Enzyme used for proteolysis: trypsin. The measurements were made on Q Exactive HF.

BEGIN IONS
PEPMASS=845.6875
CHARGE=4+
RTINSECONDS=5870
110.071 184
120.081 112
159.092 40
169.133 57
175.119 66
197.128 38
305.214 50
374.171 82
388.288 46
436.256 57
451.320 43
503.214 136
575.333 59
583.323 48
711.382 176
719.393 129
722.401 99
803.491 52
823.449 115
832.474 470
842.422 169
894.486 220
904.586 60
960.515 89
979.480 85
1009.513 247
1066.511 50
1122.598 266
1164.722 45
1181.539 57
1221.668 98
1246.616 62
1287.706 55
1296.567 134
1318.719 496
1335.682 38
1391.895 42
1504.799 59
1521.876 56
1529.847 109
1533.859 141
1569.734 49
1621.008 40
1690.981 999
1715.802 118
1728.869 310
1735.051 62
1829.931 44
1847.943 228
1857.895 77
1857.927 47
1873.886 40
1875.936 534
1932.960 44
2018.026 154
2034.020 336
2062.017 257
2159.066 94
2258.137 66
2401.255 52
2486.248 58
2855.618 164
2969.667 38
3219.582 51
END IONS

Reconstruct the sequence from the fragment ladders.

Given a precursor m/z of 845.6875 and a charge of 4+, the neutral mass equals 3378.721 Da.

Take water plus a proton (19.018) as the start and read the y series from the C-terminus:
y1 175.119: +156.101 = R
y? 575.333: +400.214 = a gap that this step does not resolve
y? 722.401: +147.068 = F
y? 823.449: +101.048 = T
y? 894.486: +71.037 = A
y? 1009.513: +115.027 = D
y? 1122.598: +113.085 = L/I
y? 1221.668: +99.070 = V
y? 1318.719: +97.051 = P
y? 1504.799: +186.080 = W
y? 2401.255: +896.456 = a gap that this step does not resolve
Remainder from the last y ion to MH+: 978.47 = a gap that this step does not resolve

Here is the b series, read from the N-terminus and starting from a proton (1.007):
b1 436.256: +435.249 = M with the terminal +304.21
b2 583.323: +147.067 = F
b3 711.382: +128.059 = Q
b4 842.422: +131.040 = M
b5 979.480: +137.058 = H
b6 1066.511: +87.031 = S
b7 1181.539: +115.028 = D
b8 1296.567: +115.028 = D
b9 1728.869: +432.302 = K(+304.21)
b10 1875.936: +147.067 = F
b11 2062.017: +186.081 = W
b12 2159.066: +97.049 = P
b13 2258.137: +99.071 = V
b15 2486.248: +228.111 = a gap (could be D + L/I, or E + V, or M + P, in either order)

That gives [TMTpro]-MFQMHSDDK[TMTpro]FWPVLDATF[gap 400.214]R; these steps do not settle the rest. I and L are not distinguished.

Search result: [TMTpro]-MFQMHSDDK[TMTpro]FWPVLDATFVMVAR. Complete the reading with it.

400.214: VMVA, 400.214 by calculation
The whole peptide comes to 3378.721 Da, against 3378.721 measured.

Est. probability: 99%
Peaks accounted for: 110.071 -> H immonium; 120.081 -> F immonium; 159.092 -> W immonium; 169.133 -> int PV-28; 175.119 -> y1; 197.128 -> int PV; 305.214 -> intact tag; 436.256 -> b1; 575.333 -> y5; 583.323 -> b2; 711.382 -> b3; 722.401 -> y6; 823.449 -> y7; 842.422 -> b4; 894.486 -> y8; 979.480 -> b5; 1009.513 -> y9; 1066.511 -> b6; 1122.598 -> y10; 1181.539 -> b7; 1221.668 -> y11; 1296.567 -> b8; 1318.719 -> y12; 1504.799 -> y13; 1728.869 -> b9; 1847.943 -> a10; 1857.927 -> b10-18; 1875.936 -> b10; 2034.020 -> a11; 2062.017 -> b11; 2159.066 -> b12; 2258.137 -> b13; 2401.255 -> y18; 2486.248 -> b15